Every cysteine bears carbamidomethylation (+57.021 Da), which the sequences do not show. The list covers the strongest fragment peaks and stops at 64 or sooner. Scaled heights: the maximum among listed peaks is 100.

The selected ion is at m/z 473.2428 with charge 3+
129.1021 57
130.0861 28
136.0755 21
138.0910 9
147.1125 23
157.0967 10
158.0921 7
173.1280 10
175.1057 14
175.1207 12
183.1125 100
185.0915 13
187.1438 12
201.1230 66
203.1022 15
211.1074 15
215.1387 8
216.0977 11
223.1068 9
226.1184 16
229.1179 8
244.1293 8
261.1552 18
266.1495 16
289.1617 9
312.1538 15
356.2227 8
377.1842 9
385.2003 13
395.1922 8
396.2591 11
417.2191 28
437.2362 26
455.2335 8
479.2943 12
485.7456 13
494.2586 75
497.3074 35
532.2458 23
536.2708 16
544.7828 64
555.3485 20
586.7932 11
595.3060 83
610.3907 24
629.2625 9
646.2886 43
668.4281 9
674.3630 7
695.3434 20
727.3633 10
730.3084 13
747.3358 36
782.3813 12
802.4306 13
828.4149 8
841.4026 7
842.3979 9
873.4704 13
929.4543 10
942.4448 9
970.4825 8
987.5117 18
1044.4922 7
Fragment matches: 147.1125 (y1+ +K), 261.1552 (y2+ +N), 802.4306 (y6+), 873.4704 (y7+ +A), 437.2362 (y7++), 987.5117 (y8+ +N), 494.2586 (y8++), 544.7828 (y9++ +T), 595.3060 (y10++ +T), 229.1179 (b2+ +EV), 129.1021 (y1-H2O+), 130.0861 (y1-NH3+), 244.1293 (y2-NH3+), 970.4825 (y8-NH3+), 485.7456 (y8-NH3++), 536.2708 (y9-NH3++), 586.7932 (y10-NH3++), 211.1074 (b2-H2O+), 312.1538 (b3-H2O+), 201.1230 (a2+), 175.1057 (int TT-CO), 185.0915 (int TT-H2O), 203.1022 (int TT), 216.0977 (int TN)
ID: EVTTNAQRWANK
Posterior probability: 99%
Close rivals: n/a
Mods: none; Molecular formula: C60H96N20O20; Theoretical neutral mass: 1416.7110 Da; Cleavages seen: 7 of 11; Observed mass: 1416.707 Da

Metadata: Organism(s): Homo sapiens. The proteins were cleaved with trypsin. The data were collected using HCD fragmentation.